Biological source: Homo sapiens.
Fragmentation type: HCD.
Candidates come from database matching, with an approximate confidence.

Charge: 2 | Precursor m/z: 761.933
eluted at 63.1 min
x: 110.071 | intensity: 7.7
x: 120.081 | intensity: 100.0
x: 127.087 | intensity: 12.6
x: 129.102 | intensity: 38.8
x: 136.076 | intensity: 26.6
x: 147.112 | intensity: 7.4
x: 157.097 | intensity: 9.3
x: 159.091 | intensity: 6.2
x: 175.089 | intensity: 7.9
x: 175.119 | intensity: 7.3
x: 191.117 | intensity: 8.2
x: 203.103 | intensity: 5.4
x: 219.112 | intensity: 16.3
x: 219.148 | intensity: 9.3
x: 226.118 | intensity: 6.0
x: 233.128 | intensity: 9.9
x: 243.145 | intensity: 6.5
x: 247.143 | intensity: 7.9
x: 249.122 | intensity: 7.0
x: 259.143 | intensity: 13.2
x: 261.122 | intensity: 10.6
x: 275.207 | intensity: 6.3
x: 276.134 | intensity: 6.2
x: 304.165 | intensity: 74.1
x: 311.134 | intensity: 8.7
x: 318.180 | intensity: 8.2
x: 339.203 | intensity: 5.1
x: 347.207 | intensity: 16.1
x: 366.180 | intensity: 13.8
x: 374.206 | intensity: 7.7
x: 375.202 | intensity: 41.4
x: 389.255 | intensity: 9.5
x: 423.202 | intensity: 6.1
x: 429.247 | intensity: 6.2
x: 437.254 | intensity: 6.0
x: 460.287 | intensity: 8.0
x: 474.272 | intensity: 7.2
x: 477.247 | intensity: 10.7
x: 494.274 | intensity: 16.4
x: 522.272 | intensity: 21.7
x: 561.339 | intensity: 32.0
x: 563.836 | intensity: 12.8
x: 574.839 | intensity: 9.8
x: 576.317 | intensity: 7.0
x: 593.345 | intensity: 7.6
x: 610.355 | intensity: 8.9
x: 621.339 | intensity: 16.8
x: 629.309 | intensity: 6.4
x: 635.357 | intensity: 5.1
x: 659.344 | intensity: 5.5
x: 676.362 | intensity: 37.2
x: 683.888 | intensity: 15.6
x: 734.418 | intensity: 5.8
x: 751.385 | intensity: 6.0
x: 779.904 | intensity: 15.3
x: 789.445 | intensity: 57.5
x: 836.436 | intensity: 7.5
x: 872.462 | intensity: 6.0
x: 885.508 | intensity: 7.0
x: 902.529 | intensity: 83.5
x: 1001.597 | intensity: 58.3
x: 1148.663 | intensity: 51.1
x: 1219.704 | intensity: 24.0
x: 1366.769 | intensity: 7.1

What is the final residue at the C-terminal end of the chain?
Lysine (K)

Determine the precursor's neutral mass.
The value is 1521.851 Da, the product of (m/z − 1.00728) and 2.

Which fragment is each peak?
y1 = 147.112 | y2 = 275.207 | y3 = 389.255 | y4 = 460.287 | y5 = 561.339 | y6 = 676.362 | y7 = 789.445 | y8 = 902.529 | y9 = 1001.597 | y10 = 1148.663 | y10 2+ = 574.839 | y11 = 1219.704 | y11 2+ = 610.355 | y12 = 1366.769 | y12 2+ = 683.888 | b2 = 157.097 | b3 = 304.165 | b4 = 375.202 | b5 = 522.272 | b6 = 621.339 | b7 = 734.418 | y8-NH3 = 885.508 | a2 = 129.102 | a4 = 347.207 | a5 = 494.274 | a6 = 593.345 | internal-FA-CO = 191.117 | internal-FA = 219.112 | internal-VF-CO = 219.148 | internal-NK = 243.145 | internal-VF = 247.143 | internal-VFA = 318.180 | internal-FAF = 366.180 | imm(F) = 120.081

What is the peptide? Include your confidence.
GVFAFVLLDTANKK (near certain, 99%)